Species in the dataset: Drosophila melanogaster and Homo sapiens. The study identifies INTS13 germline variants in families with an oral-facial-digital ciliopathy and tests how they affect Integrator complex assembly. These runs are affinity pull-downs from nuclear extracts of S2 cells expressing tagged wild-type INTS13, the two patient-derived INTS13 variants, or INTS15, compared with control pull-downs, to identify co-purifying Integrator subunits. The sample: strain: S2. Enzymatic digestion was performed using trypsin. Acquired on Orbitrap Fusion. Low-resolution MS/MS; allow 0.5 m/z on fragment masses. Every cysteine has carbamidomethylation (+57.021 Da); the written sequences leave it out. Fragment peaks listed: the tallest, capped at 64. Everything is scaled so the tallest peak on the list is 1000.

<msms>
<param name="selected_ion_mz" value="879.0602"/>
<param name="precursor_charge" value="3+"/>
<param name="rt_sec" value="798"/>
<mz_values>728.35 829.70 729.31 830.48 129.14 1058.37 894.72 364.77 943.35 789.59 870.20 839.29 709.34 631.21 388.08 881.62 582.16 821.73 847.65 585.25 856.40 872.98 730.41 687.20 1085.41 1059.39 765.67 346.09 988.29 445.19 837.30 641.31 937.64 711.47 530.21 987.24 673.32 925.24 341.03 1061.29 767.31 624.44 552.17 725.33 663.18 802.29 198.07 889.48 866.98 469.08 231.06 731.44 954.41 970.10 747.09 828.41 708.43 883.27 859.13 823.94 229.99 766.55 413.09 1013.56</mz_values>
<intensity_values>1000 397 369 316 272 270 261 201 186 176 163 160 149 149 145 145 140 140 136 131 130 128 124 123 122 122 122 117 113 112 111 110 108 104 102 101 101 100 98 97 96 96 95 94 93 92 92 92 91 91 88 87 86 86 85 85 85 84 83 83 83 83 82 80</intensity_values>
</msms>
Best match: SKTQENNSDEDDDVDSQPTAAQLK
Certainty: secure
Elemental formula: C104H167N31O49 | Mass error: +2.2 ppm | Explained intensity: 36% | Cleavages seen: 9 of 23 | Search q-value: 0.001 | Protein: IP09724p (Dmel\CG15877, Q9W019) | Location: 112-135 | Species: Drosophila melanogaster | Residues the ladder does not order: S1-N7, S8-V14, Q22-K24
Peak labels: 229.99 is y4++ | 364.77 is y7++ | 388.08 is y3 | 445.19 is b4 or b8++ | 530.21 is y5 | 631.21 is y6 | 728.35 is y7 | 729.31 is y7 isotope | 802.29 is b7 | 839.29 is y8-NH3 | 856.40 is y8 | 943.35 is y9 | 954.41 is b17++ | 987.24 is b9-NH3 | 1058.37 is y10 | 1059.39 is y10 isotope